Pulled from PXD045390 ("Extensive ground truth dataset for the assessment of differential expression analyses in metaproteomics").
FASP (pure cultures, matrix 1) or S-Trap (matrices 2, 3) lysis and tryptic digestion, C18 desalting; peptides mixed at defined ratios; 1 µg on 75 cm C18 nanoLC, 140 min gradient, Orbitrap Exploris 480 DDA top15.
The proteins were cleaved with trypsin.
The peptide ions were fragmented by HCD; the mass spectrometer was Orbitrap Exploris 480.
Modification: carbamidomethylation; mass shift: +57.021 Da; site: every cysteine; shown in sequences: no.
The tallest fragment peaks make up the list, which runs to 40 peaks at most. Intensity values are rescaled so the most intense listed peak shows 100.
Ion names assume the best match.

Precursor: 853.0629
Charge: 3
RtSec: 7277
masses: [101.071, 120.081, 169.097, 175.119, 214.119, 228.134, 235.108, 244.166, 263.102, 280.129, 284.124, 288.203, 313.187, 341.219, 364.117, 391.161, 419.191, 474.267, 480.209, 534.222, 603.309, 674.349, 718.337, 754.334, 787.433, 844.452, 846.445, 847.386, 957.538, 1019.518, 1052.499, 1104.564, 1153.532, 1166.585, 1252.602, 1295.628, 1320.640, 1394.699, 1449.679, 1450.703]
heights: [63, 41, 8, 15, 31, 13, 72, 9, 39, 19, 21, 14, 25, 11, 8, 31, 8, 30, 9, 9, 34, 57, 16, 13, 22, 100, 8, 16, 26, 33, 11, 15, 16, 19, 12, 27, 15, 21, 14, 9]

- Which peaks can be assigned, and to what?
  175.119 (y1), 288.203 (y2), 474.267 (y4), 603.309 (y5), 674.349 (y6), 787.433 (y7), 844.452 (y8), 957.538 (y9), 1104.564 (y10), 1320.640 (y12), 1449.679 (y13), 263.102 (b2), 391.161 (b3), 235.108 (a2), 847.386 (parent-NH3+++), 169.097 (int. PA), 284.124 (int. PAD), 364.117 (int. SEM(ox)), 534.222 (int. PADYS), 101.071 (imm(Q)), 120.081 (imm(F))

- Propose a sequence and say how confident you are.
  DFQPADYSALESEM(ox)LGLAEGELR (0.99)
Likely co-fragmented peptide: VNVVEFPWSELYPK, 2+, precursor 853.94. Ions: 214.119 (b2), 244.166 (y2), 313.187 (b3), 1019.518 (y8), 1166.585 (y9), 1295.628 (y10), 1394.699 (y11)